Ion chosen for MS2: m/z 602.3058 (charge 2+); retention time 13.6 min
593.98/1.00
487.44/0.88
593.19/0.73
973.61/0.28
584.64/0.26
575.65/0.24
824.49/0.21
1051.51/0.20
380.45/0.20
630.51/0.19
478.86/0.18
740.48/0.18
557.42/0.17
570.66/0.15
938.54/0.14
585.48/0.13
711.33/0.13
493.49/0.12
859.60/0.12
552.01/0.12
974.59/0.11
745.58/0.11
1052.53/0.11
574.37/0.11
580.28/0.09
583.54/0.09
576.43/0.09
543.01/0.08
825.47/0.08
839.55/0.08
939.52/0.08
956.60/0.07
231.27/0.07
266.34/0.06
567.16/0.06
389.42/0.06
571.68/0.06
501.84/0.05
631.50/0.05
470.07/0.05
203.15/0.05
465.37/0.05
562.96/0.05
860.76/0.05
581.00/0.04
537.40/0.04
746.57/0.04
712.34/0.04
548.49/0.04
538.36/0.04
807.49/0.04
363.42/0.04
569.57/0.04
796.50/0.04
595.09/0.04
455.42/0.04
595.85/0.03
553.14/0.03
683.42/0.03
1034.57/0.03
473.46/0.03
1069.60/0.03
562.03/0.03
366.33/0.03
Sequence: TENNDHINLK(+6.02)
Confidence in the match: 0.99
Mods: a heavy SILAC label on K10; Molecular formula: C43[13C]6H80N16O19; Monoisotopic mass: 1202.5987 Da; Cleavages seen: 9 of 9; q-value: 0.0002; From protein: Small ubiquitin-related modifier 2 (SUMO2, P61956); Position in protein: 12-21; Neutral mass: 1202.597 Da; Order not shown by the fragments: none
Peaks accounted for: y2 = 266.34 | y3 = 380.45 | y4 = 493.49 | y5 = 630.51 | y6 = 745.58 | y7 = 859.60 | y8 = 973.61 | y8++ = 487.44 | y9++ = 552.01 | b2 = 231.27 | b5 = 574.37 | b6 = 711.33 | b7 = 824.49 | b8 = 938.54 | b9 = 1051.51 | y3-NH3 = 363.42 | y8-NH3 = 956.60 | y9-H2O++ = 543.01 | b7-NH3 = 807.49 | b9-NH3 = 1034.57 | a2 = 203.15 | a6 = 683.42 | a7 = 796.50 | precursor-H2O++ = 593.19 | y5 M+1 = 631.50 | b6 M+1 = 712.34 | y6 M+1 = 746.57 | b7 M+1 = 825.47 | y7 M+1 = 860.76 | b8 M+1 = 939.52 | y8 M+1 = 974.59 | b9 M+1 = 1052.53

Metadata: Organism: Homo sapiens. The protein sample was treated with trypsin for digestion. How were the spectra acquired? On LTQ Orbitrap Velos, using CID. Fragments were measured at unit resolution, so match them within 0.5 m/z.